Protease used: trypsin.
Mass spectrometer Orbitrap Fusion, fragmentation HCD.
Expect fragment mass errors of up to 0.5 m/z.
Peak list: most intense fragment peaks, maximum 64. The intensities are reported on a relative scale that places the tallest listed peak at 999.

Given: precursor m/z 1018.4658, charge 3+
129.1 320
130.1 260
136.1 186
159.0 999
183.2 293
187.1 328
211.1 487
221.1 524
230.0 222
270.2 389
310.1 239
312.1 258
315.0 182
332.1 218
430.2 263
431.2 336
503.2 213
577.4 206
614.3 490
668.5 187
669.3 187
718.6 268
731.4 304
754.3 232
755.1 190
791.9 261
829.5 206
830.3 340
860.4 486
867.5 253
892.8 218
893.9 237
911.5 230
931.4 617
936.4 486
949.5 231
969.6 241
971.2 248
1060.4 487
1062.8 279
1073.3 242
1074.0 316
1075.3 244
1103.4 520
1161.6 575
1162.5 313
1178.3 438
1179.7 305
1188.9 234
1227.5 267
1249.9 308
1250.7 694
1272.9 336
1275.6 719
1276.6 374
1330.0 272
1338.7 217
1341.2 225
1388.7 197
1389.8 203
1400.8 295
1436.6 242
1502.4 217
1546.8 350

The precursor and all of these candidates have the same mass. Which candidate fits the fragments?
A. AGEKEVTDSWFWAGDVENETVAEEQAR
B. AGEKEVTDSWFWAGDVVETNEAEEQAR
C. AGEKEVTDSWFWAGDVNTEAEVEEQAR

Final answer: C, AGEKEVTDSWFWAGDVNTEAEVEEQAR. The b and y ion matches total 11 for A, 11 for B and 17 for C.

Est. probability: 99%
Peak labels: 159.0 is W immonium, 1275.6 is y11, 1250.7 is b11, 931.4 is y8, 1161.6 is y10, 1103.4 is b10, 614.3 is b6, 1060.4 is y9, 860.4 is y7, 1276.6 is y11 iso1, 1546.8 is y14, 830.3 is b8, 129.1 is b2, 1162.5 is y10 iso1, 731.4 is y6, 1436.6 is b12, 754.3 is b13 2+, 230.0 is a3, 503.2 is y4, 1389.8 is y24-H2O 2+